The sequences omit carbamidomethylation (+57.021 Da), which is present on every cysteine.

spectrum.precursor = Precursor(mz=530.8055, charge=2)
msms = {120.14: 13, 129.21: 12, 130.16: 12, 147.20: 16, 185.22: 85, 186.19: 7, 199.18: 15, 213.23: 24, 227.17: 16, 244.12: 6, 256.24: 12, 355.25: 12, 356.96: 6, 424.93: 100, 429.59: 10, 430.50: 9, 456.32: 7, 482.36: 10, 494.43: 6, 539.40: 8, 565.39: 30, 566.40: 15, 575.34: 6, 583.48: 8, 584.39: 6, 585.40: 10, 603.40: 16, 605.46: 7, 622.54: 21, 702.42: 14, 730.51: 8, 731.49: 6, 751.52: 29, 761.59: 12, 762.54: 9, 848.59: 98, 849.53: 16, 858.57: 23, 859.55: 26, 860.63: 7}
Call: VLPEQTFVK
Posterior probability: 0.99
Elemental formula: C50H81N11O14
Monoisotopic mass: 1059.5964 Da
Error: +0.0 ppm
Intensity explained: 58%
Backbone bonds with an ion: 5 of 8
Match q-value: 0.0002
Protein's organism: Deinococcus radiodurans
Residues the ladder does not order: V1-L2, T6-V8
Ions assigned: 147.20: y1; 494.43: y4; 622.54: y5; 751.52: y6; 848.59: y7; 424.93: y7²⁺; 213.23: b2; 129.21: y1-H2O; 605.46: y5-NH3; 185.22: a2; 539.40: a5; 120.14: imm(F); 849.53: y7 isotope

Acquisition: Digestion protease: trypsin. The spectra were recorded with HCD fragmentation. Fragment masses are of low resolution, good to about 0.5 m/z.